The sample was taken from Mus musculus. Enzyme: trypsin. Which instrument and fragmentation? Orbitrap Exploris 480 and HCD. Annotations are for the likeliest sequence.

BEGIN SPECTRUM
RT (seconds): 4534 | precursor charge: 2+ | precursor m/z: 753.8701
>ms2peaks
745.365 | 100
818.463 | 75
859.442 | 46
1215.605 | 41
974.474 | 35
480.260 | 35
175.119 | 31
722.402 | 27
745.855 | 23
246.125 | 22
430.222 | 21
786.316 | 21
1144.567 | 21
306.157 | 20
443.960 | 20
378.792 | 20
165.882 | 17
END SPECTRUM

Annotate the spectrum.
- y1+, 175.119
- y4+, 480.260
- y7+, 859.442
- y7++, 430.222
- y8+, 974.474
- y10+, 1144.567
- y11+, 1215.605
- parent-NH3++, 745.365

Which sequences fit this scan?
QYAGLDHELAFSR [0.99]

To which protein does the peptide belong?
Sigma non-opioid intracellular receptor 1 (Sigmar1, O55242), residues 48 to 60.

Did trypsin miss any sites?
None.

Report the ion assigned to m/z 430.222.
m/z 430.222 is assigned as y7++, that is, the last 7 residues (HELAFSR), charge 2+.